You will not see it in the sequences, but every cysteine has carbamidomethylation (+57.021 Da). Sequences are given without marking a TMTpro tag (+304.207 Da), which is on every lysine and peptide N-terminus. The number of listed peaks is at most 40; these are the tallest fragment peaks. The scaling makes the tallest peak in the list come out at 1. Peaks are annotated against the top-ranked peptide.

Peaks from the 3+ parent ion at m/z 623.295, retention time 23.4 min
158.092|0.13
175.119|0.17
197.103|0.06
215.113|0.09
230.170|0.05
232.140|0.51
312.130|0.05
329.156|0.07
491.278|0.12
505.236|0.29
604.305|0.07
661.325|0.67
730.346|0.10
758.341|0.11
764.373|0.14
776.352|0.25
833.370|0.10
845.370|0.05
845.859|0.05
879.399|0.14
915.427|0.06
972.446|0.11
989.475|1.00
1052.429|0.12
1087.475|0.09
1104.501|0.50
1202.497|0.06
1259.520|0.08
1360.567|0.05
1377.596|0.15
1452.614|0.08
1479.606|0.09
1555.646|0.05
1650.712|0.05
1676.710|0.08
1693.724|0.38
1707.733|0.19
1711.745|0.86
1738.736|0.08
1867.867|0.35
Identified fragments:
m/z 175.119: y1
m/z 232.140: y2
m/z 505.236: y5
m/z 604.305: y6
m/z 661.325: y7
m/z 776.352: y8
m/z 989.475: y10
m/z 1104.501: y11
m/z 1377.596: y14
m/z 491.278: b2
m/z 764.373: b5
m/z 879.399: b6
m/z 158.092: y1-NH3
m/z 215.113: y2-NH3
m/z 758.341: y8-H2O
m/z 915.427: y9-NH3
m/z 972.446: y10-NH3
m/z 1087.475: y11-NH3
m/z 1202.497: y12-NH3
m/z 1259.520: y13-NH3
m/z 1360.567: y14-NH3
m/z 1867.867: precursor
m/z 329.156: internal DGR
Best hit: GETGDDGRDGVGSEGR
Estimated confidence: 0.99
Next best: none in contention
PTMs: only the fixed ones | Formula: C66[13C]7H119N23[15N]2O32 | Theoretical neutral mass: 1866.8629 Da | Intensity explained: 68% | Backbone bonds with an ion: 9 of 15 | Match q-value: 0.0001 | Organism: Mus musculus | Neutral mass: 1866.863 Da

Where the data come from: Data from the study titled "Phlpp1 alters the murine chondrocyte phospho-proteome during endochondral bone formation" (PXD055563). Sample origin: Mus musculus. Experimental condition: material: chondrocytes; extract: total protein (unenriched); fraction: 12. Enzyme used for proteolysis: trypsin. What were the spectra measured on? Orbitrap Fusion Lumos.